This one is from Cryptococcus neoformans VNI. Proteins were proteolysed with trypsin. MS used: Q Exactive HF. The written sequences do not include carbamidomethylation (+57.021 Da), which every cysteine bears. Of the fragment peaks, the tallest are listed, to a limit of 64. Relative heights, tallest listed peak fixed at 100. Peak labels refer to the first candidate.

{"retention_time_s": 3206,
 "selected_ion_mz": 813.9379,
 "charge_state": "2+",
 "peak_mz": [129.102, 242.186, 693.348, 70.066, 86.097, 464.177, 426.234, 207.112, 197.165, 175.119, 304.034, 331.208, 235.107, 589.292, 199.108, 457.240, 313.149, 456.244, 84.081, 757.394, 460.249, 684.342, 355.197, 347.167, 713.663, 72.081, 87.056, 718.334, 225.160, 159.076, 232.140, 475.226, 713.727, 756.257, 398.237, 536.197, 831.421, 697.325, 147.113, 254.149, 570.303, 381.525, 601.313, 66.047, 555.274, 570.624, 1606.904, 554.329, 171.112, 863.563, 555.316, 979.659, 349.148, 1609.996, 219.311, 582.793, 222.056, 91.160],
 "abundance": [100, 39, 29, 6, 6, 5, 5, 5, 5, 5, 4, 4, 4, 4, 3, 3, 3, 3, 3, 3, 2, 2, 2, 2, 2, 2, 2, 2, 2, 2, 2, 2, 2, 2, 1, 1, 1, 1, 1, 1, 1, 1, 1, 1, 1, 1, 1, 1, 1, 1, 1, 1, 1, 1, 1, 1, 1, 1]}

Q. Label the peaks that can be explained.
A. 70.066 -> P immonium; 72.081 -> V immonium; 84.081 -> K-NH3 immonium; 86.097 -> L/I immonium; 87.056 -> N immonium; 175.119 -> y1; 225.160 -> b2-NH3; 242.186 -> b2; 313.149 -> int. PTN; 331.208 -> y3; 426.234 -> int. PTNI; 460.249 -> y4; 554.329 -> b5; 555.274 -> int. PTNIE; 589.292 -> y5; 684.342 -> y12-H2O++; 693.348 -> y12++; 718.334 -> y6; 757.394 -> y13++; 831.421 -> y7

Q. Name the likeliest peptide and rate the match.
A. IKPTNIELEEEGVR
Match confidence: very high
Other contenders: none in contention

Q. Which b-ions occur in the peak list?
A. b2 and b5.

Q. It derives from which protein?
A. Septin (CNAG_02196, J9VSM5), residues 81 to 94.